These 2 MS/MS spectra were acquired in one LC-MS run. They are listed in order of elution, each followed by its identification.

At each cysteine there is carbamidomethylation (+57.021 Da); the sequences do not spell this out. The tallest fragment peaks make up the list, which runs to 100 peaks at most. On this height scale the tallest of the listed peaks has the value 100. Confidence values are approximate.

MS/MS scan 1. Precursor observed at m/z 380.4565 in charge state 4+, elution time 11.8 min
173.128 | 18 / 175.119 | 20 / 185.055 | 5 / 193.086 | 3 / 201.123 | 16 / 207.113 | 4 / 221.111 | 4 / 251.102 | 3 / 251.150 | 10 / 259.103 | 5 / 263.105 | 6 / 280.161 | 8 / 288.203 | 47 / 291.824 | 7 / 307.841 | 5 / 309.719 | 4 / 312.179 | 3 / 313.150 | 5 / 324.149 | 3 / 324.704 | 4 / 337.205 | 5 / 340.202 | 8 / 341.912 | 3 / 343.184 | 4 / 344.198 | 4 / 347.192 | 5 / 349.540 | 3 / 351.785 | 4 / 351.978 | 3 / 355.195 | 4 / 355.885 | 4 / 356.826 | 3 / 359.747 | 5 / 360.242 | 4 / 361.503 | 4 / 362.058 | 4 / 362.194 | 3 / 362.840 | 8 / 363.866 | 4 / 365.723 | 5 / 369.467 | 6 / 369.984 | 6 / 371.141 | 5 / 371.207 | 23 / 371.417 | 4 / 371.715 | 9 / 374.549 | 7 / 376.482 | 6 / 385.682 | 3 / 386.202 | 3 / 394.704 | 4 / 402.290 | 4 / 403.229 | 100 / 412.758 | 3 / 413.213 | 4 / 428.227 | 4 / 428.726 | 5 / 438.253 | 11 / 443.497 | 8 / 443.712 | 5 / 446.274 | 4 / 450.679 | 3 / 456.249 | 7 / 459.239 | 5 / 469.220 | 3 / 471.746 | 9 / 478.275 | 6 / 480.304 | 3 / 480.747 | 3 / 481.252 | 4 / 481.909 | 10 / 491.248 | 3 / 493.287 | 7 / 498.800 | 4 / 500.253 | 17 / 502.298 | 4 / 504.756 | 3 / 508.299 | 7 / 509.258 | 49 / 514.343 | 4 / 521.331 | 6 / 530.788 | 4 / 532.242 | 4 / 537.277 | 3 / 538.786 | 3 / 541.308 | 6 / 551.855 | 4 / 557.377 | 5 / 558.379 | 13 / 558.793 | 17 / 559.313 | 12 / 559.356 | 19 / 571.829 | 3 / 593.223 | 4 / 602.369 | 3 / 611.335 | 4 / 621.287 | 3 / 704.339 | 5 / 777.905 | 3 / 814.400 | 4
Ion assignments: 175.119 -> y1 +R | 288.203 -> y2 +L | 403.229 -> y3 +D | 502.298 -> y4 +V | 559.313 -> y5 +G | 280.161 -> y5^2 | 251.150 -> b2 +LH | 493.287 -> b3 +K[+114.0429] | 344.198 -> b5^2 +PP | 291.824 -> b7^3 +AD | 480.747 -> b8^2 +S | 509.258 -> b9^2 +G | 558.793 -> b10^2 +V | 386.202 -> y3-NH3 | 541.308 -> y5-H2O | 814.400 -> y8-H2O | 504.756 -> y10-H2O^2 | 371.207 -> b6-NH3^2 | 428.227 -> b7-H2O^2 | 471.746 -> b8-H2O^2 | 500.253 -> b9-H2O^2 | 481.252 -> b8^2 iso1
Top hit: LHK[+114.0429]PPADSGVDLR
Match confidence: confident, 99%
Precursor error: +1.2 ppm
From protein: Monocarboxylate transporter 4 (SLC16A3, O15427)
Protein's organism: Homo sapiens

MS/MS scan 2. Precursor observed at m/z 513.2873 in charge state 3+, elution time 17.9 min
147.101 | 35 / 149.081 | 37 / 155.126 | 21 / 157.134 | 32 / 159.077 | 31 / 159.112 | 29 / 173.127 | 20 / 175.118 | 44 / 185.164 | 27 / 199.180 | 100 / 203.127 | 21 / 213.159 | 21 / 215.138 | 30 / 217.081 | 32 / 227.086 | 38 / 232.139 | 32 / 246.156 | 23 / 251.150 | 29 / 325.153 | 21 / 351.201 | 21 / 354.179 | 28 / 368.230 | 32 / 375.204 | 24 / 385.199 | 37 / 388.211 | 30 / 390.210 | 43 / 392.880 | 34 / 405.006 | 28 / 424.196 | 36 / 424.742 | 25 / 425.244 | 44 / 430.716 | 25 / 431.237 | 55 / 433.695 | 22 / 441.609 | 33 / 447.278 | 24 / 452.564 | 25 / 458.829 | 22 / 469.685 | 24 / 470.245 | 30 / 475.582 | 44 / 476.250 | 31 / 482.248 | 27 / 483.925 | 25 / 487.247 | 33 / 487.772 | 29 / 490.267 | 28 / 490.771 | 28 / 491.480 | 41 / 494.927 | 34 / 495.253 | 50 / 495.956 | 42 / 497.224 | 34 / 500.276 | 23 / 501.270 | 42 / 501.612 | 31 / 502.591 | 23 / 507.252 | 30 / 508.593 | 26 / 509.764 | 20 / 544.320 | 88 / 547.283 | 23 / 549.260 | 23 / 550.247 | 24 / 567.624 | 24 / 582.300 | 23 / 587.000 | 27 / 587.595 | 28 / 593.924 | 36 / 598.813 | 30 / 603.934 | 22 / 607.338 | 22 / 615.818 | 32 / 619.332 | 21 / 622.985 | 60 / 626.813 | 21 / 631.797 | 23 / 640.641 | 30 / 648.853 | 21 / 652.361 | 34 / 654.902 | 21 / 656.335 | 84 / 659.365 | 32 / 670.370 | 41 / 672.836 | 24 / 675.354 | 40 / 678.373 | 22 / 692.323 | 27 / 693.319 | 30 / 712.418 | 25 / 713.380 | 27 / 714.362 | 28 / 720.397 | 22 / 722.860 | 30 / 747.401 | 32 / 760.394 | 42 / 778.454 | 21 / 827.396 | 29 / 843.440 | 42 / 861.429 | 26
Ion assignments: 175.118 -> y1 +R | 246.156 -> y2 +A | 431.237 -> y4 +AN | 544.320 -> y5 +L | 760.394 -> y7 +SE | 861.429 -> y8 +T | 487.772 -> y9^2 +L | 251.150 -> b2 +HL | 778.454 -> b6 | 656.335 -> y6-NH3 | 843.440 -> y8-H2O
Top hit: HLK[+114.0429]ALTSELANAR
Match confidence: confident, 99%
Precursor error: +1.8 ppm
From protein: Moesin (MSN, P26038)
Protein's organism: Homo sapiens

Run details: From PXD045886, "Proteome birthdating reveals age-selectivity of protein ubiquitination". The sample is from Homo sapiens. The study develops proteome birthdating, which barcodes proteins by their time of synthesis with NeuCode isotopic lysine labels, to measure turnover and the age distribution of ubiquitinated proteins in human cells. These two runs are vehicle (DMSO) treated replicates. The sample: treatment: vehicle (DMSO). Digest: trypsin. The spectra come from Orbitrap Fusion Lumos, and fragmentation was by HCD.